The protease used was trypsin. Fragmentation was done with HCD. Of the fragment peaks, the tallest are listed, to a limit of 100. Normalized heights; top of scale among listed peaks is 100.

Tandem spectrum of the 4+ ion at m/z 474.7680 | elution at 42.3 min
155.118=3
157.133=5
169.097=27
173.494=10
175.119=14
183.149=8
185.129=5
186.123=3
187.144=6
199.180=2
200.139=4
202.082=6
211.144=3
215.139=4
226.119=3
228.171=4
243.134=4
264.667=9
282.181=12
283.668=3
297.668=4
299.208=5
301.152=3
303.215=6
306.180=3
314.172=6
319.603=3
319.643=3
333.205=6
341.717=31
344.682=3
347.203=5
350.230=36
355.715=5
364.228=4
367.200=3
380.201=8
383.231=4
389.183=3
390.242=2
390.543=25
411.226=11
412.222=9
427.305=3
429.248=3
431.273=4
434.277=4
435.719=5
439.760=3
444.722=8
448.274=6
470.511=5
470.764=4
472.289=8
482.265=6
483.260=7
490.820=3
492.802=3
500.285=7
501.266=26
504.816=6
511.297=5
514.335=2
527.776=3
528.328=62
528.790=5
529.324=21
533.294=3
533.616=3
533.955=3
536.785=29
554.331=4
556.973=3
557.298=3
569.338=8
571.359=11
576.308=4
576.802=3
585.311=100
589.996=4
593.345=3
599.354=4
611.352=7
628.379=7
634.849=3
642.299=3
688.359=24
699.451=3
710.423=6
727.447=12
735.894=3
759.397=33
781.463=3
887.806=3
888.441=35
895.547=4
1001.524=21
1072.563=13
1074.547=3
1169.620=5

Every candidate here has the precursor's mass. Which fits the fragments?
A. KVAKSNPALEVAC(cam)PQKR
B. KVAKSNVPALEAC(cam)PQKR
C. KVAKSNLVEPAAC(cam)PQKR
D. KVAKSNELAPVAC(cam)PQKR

B, namely KVAKSNVPALEAC(cam)PQKR.

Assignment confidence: near certain, 99%
Peaks accounted for: 585.311 y10++, 528.328 y4, 888.441 y7, 759.397 y6, 536.785 y9++, 169.097 internal PA, 501.266 y8++, 390.543 y10+++, 688.359 y5, 1001.524 y8, 175.119 y1, 1072.563 y9, 727.447 b7, 282.181 b3-NH3, 411.226 internal PALE, 264.667 y4++, 569.338 b11++, 380.201 y6++, 444.722 y7++, 611.352 b6-NH3, 628.379 b6, 448.274 b9++, 504.816 b10++, 202.082 internal SN, 710.423 b7-NH3, 482.265 internal PALEA, 314.172 internal ALE, 303.215 y2, 299.208 b3, 157.133 internal AL-CO, 1169.620 y10, 511.297 y4-NH3, 355.715 b7-NH3++, 435.719 y7-H2O++, 185.129 internal AL, 470.511 precursor-NH3++++, 243.134 internal LE, 200.139 internal AK, 228.171 b2, 589.996 y16+++, 215.139 internal LE-CO, 470.764 precursor-NH3++++ isotope, 895.547 b9, 364.228 b7++, 576.308 y10-H2O++, 431.273 y3, 301.152 internal SNV, 699.451 a7, 226.119 internal PQ, 439.760 b9-NH3++, 344.682 y5++, 533.294 y14+++, 634.849 y11++, 427.305 b4, 527.776 y9-H2O++, 556.973 y15+++, 576.802 y10-NH3++, 306.180 b6-NH3++, 429.248 internal KSNV, 642.299 internal PALEAC(cam), 211.144 b2-NH3, 514.335 b5